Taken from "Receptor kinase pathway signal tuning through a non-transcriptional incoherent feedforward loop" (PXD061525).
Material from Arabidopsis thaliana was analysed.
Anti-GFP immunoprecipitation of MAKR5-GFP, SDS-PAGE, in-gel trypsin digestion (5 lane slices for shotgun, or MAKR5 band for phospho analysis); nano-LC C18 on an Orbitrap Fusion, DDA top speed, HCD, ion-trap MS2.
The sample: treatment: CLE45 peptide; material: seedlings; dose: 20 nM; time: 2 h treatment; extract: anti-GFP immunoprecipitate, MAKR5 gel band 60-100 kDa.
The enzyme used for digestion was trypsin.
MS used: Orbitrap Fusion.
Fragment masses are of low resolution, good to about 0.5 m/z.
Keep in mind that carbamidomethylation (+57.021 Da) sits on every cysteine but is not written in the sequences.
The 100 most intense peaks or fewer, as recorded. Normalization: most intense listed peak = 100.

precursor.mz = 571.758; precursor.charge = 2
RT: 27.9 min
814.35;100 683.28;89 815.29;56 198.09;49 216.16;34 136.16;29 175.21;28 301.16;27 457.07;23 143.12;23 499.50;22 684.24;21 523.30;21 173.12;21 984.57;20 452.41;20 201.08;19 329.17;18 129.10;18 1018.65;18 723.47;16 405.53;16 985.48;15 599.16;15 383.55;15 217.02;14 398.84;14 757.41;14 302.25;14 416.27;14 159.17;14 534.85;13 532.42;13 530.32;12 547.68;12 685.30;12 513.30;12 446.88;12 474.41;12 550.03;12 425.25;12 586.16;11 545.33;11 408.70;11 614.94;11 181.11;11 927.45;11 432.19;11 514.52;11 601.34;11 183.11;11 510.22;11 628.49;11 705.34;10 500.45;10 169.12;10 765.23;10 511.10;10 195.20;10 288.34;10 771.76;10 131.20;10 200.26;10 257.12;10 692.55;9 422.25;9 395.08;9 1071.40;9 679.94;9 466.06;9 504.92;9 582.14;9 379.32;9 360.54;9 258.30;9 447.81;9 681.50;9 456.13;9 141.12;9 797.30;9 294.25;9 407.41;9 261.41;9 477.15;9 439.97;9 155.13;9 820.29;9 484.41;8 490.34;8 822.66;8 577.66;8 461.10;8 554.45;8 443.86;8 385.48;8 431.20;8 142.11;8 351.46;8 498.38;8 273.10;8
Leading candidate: ASGIMCAYNR
Assignment confidence: 99%
Runners-up: -
Chemical formula: C46H75N15O15S2 | Calculated mass: 1141.5008 Da | Bonds covered: 7 of 9 | Order taken from the database: A1-S2, Y8-N9
Explained peaks: 814.35 -> y6, 683.28 -> y5, 815.29 -> y6 13C, 198.09 -> b3-18, 216.16 -> b3, 136.16 -> immonium Y, 175.21 -> y1, 684.24 -> y5 13C, 523.30 -> y4, 984.57 -> y8, 452.41 -> y3, 329.17 -> b4, 985.48 -> y8 13C, 159.17 -> b2, 927.45 -> y7, 131.20 -> a2, 141.12 -> b2-18